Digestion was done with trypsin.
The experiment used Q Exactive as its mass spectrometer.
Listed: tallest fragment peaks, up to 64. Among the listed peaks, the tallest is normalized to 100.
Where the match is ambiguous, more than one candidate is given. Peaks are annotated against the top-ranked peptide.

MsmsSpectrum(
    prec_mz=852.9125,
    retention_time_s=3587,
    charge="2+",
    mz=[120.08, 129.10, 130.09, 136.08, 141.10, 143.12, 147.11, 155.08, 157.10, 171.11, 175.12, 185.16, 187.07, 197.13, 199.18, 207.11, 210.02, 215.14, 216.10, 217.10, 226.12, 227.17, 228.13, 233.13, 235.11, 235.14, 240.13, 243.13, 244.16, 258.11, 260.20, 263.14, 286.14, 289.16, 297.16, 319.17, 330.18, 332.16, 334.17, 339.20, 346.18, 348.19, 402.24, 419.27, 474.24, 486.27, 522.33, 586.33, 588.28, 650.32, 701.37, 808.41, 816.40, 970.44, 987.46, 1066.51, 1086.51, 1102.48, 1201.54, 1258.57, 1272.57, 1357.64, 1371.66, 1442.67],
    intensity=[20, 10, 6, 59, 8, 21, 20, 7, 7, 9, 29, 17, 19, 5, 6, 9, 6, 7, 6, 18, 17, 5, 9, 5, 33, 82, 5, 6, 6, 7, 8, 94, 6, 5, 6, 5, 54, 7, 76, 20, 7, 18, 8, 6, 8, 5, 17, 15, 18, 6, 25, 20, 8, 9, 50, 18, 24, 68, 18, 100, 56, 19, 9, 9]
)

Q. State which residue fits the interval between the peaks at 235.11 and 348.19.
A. The match is leucine or isoleucine (L/I): gap 113.08, residue mass 113.08.

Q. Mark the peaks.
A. 175.12 y1, 289.16 y2, 346.18 y3, 474.24 y4, 588.28 y5, 701.37 y6, 987.46 y9, 1102.48 y10, 1201.54 y11, 1258.57 y12, 1357.64 y13, 235.11 b2, 348.19 b3, 217.10 b2-H2O, 330.18 b3-H2O, 486.27 b5-H2O, 207.11 a2, 129.10 internal VG-CO, 157.10 internal VG, 228.13 internal IN, 120.08 immonium F

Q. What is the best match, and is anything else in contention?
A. FSLVGVDGNDINQGNR, probability 99%

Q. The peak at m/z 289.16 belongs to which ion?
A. That peak, m/z 289.16, is y2: the last 2 residues (NR), charge 1+.

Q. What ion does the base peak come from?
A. Peak at m/z 1258.57, assigned y12: the last 12 residues (GVDGNDINQGNR), charge 1+.

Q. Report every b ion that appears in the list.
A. b2 and b3.

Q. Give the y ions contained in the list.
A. y1, y2, y3, y4, y5, y6, y9, y10, y11, y12 and y13.